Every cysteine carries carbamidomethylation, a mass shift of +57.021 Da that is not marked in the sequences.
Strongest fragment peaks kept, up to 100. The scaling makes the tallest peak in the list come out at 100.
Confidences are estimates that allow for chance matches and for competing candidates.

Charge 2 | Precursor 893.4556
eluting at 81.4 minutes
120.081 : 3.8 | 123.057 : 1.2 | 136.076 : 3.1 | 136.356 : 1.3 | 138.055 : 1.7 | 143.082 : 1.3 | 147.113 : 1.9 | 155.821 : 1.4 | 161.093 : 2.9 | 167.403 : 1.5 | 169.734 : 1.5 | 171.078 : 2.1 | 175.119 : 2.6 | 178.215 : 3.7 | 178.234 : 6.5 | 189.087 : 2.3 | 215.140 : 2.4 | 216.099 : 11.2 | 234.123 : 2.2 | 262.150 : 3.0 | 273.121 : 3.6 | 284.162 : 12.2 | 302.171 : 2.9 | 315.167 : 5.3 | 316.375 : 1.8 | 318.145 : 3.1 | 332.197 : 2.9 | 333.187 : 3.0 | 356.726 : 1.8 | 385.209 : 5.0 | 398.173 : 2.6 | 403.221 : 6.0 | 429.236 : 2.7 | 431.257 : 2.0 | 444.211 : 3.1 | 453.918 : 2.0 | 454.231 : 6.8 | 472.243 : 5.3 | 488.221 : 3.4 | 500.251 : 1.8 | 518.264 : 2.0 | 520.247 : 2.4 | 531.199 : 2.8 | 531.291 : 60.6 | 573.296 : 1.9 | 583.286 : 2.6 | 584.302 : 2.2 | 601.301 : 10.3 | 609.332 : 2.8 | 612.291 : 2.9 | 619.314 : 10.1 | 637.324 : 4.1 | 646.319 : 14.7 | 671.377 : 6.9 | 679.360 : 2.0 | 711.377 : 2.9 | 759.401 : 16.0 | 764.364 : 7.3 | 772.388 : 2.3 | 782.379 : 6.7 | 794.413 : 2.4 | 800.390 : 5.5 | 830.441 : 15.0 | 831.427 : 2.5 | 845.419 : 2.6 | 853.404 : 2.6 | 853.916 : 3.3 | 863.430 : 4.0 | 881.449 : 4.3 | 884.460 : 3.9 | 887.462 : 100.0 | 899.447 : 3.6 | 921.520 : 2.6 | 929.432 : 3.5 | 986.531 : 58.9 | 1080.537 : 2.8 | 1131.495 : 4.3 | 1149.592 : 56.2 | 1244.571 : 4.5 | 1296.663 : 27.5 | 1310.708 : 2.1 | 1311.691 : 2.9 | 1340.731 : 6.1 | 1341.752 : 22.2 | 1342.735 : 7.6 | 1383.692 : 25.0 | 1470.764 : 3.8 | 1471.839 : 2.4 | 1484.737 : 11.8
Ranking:
  STLTSFYVGALDPTASR (confidence 0.99)
Molecular formula: C79H124N20O27; Precursor mass error: +1.2 ppm; Intensity explained: 70%; Backbone bonds with an ion: 14 of 16; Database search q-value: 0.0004; Observed mass: 1784.897 Da; Residues whose order the peaks leave open: S1-T2, P13-T14
Matched peaks: Imm-F (120.081), Imm-Y (136.076), a2 (161.093), b2-H2O (171.078), y1 (175.119), b2 (189.087), int(TL) (215.140), y2 (262.150), b3-H2O (284.162), b3 (302.171), y3 (333.187), b4-H2O (385.209), int(SFY) (398.173), b4 (403.221), b5-H2O (472.243), y5 (531.291), b6-H2O (619.314), b6 (637.324), y6 (646.319), y7 (759.401), a7 (772.388), b7-H2O (782.379), b7 (800.390), y8 (830.441), b8-H2O (881.449), prec-H2O++ (884.460), y9 (887.462), b8 (899.447), y10 (986.531), y11 (1149.592), y12 (1296.663), y13 (1383.692), y14 (1484.737)

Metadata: The digest was prepared with trypsin. These are HCD spectra acquired on Orbitrap Fusion Lumos.